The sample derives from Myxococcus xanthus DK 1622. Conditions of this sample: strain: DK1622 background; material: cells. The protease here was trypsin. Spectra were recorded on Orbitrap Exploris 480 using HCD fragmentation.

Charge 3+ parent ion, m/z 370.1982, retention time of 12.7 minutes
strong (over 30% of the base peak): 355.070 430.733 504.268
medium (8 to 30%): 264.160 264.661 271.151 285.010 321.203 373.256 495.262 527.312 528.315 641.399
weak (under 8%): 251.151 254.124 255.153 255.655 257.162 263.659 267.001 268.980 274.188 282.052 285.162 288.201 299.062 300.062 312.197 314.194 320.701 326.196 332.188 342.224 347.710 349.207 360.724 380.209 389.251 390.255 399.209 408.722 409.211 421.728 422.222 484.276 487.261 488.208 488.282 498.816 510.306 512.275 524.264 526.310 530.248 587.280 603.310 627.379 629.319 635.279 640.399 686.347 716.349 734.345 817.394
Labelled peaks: 274.188 -> y2 +VR | 373.256 -> y3 +V | 488.282 -> y4 +D | 603.310 -> y5 +D | 380.209 -> y6(2+) +R | 430.733 -> y7(2+) +T | 504.268 -> y8(2+) +F | 257.162 -> y2-NH3 | 421.728 -> y7-H2O(2+) | 422.222 -> y7-NH3(2+) | 495.262 -> y8-H2O(2+) | 488.208 -> int. TRDD
ID: TFTRDDVVR
Probability: 0.99
Molecular formula: C47H77N15O16; Monoisotopic mass: 1107.5673 Da; Explained intensity: 38%; Bond coverage: 7 of 8; Protein match: Peptidase, M16 (Pitrilysin) family (MXAN_3713, Q1D624); Position in protein: 211-219; Organism: Myxococcus xanthus
Likely interfering peptide: AGYTSVMSHR (3+), giving 399.209 -> y3 | 530.248 -> y4 | 629.319 -> y5 | 716.349 -> y6 | 817.394 -> y7